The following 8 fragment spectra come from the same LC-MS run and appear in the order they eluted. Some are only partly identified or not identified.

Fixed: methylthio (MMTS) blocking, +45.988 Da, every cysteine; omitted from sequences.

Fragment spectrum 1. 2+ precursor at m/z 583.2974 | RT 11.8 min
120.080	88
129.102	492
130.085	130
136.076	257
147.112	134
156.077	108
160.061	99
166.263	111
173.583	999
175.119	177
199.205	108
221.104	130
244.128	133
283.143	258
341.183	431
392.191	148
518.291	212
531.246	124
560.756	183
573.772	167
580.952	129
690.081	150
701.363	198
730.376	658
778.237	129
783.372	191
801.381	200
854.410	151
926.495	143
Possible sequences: none found
Observed mass: 1164.580 Da

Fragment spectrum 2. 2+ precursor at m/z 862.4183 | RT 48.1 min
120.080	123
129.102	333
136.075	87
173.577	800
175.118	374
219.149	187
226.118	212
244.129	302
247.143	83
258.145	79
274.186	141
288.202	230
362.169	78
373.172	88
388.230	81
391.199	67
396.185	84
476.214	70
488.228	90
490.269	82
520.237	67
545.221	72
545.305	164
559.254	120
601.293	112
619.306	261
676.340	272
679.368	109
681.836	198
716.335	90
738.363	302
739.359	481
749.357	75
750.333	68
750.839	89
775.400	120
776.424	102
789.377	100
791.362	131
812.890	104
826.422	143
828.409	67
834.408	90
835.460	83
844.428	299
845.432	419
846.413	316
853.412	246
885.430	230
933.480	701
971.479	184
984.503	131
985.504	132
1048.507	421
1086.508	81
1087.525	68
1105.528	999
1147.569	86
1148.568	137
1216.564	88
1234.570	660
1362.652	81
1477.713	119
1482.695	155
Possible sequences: no confident match
Observed mass: 1722.822 Da

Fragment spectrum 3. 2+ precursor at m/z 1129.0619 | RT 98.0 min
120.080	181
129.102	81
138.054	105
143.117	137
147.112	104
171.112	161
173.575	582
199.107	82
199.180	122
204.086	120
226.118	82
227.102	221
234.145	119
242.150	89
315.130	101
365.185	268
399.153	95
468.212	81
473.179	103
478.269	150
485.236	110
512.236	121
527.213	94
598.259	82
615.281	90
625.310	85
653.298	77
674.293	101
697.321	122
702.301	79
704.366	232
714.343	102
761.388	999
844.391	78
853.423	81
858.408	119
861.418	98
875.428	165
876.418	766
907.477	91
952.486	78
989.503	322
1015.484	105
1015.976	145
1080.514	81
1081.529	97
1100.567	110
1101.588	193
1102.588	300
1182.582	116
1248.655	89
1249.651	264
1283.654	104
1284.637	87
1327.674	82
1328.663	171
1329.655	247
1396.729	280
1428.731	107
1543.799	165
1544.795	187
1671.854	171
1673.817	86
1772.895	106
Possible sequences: no confident match
Observed mass: 2256.109 Da

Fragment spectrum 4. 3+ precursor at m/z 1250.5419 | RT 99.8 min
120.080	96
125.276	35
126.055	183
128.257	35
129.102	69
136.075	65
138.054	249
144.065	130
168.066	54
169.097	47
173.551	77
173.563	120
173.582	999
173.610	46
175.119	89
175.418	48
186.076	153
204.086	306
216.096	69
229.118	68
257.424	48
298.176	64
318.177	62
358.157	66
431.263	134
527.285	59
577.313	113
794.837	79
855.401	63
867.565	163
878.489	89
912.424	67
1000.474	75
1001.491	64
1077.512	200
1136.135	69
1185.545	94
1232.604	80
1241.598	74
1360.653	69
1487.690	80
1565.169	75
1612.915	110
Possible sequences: none found
Observed mass: 3748.604 Da

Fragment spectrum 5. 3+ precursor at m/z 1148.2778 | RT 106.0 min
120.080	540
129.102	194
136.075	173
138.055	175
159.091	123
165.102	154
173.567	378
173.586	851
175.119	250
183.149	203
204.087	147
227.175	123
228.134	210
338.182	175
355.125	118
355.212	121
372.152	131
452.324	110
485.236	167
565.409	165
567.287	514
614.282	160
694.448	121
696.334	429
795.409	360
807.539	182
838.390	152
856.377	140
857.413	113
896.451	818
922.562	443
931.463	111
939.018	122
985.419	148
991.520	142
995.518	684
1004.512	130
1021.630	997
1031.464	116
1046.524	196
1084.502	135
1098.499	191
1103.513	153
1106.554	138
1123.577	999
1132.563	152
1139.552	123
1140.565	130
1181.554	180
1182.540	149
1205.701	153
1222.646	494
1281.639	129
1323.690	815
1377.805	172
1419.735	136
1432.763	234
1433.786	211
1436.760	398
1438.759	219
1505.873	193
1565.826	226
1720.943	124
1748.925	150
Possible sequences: unassigned
Observed mass: 3441.812 Da

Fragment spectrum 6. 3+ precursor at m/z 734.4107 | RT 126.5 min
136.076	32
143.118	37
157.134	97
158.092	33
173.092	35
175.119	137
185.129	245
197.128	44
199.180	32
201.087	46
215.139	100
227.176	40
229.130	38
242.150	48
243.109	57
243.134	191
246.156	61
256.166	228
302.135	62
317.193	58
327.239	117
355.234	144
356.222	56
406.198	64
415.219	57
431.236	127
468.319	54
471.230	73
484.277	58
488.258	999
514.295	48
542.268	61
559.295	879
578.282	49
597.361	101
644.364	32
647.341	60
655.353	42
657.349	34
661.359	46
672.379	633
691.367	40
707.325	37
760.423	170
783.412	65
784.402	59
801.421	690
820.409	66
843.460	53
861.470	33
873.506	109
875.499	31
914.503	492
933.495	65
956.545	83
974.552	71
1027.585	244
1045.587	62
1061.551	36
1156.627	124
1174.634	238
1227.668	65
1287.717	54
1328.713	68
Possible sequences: no confident match
Observed mass: 2200.210 Da

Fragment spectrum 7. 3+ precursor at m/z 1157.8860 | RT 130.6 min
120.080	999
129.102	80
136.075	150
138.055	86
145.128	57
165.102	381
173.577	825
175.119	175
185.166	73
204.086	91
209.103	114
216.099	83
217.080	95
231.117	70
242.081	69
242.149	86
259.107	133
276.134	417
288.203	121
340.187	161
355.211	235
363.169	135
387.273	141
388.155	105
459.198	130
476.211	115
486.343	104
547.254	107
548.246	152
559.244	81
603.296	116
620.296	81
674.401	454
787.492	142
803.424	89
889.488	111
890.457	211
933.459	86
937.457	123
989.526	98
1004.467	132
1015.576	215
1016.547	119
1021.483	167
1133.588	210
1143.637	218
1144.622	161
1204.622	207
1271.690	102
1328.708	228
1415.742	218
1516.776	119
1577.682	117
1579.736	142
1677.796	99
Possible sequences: no peptide assigned
Observed mass: 3470.636 Da

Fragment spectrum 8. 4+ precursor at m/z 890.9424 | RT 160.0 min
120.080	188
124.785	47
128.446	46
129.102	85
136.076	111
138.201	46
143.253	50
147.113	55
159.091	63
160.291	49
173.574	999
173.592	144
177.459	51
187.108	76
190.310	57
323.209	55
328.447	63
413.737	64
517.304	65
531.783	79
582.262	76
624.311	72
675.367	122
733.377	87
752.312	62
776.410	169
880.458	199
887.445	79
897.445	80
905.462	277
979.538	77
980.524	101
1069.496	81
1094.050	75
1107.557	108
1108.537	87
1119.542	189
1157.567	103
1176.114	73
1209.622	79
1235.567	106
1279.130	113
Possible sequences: unknown
Observed mass: 3559.740 Da

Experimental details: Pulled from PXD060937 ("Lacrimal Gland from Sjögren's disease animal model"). The sample material stems from Mus musculus. The protease used was trypsin. How were the spectra acquired? On Orbitrap Fusion ETD, using HCD.